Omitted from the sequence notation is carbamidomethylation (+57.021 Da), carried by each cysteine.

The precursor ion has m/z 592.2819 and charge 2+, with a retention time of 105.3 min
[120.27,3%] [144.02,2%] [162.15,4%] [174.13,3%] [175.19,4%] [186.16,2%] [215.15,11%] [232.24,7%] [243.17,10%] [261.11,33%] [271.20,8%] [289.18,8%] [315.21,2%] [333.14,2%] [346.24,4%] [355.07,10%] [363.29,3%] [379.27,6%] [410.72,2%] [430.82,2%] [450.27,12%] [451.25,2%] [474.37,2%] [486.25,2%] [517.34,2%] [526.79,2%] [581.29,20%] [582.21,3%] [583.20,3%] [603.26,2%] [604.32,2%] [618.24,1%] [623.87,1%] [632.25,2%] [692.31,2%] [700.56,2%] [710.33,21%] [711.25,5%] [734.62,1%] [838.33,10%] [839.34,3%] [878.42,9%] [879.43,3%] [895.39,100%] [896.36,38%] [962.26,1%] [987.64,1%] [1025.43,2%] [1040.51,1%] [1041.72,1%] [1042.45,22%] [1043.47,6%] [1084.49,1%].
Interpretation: (+42.01)-VFGQEMAFGR
Conf.: probable, 85%
Competing matches: something unlisted (unlikely, 15%)
Mods: acetylation on the N-terminus; Molecular formula: C53H78N14O15S; Matched intensity: 84%; Backbone bonds with an ion: 9 of 9; Protein: Vitellogenin 2 (vtg2, Q1MTC4); Location: 733-742; Protein's organism: Danio rerio; Residues whose order the peaks leave open: none
Labelled peaks:
  120.27 F immonium
  175.19 y1
  215.15 y2-NH3
  232.24 y2
  261.11 a2
  271.20 b2-H2O
  289.18 b2
  346.24 b3
  379.27 y3
  410.72 y7-H2O++
  450.27 y4
  451.25 y4 M+1
  581.29 y5
  582.21 y5 M+1
  603.26 b5
  692.31 y6-H2O
  710.33 y6
  711.25 y6 M+1
  838.33 y7
  839.34 y7 M+1
  878.42 y8-NH3
  879.43 y8-NH3 M+1
  895.39 y8
  896.36 y8 M+1
  1042.45 y9
  1043.47 y9 M+1

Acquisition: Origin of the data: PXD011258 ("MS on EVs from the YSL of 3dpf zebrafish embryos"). Sample: Danio rerio. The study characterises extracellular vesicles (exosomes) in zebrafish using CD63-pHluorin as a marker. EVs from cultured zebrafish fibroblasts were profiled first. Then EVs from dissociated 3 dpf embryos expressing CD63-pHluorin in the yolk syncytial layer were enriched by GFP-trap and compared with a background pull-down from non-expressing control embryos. Sample details: material: extracellular vesicles. Digestion was done with trypsin. Instrument and fragmentation method: LTQ Orbitrap, HCD. Expect fragment mass errors of up to 0.5 m/z.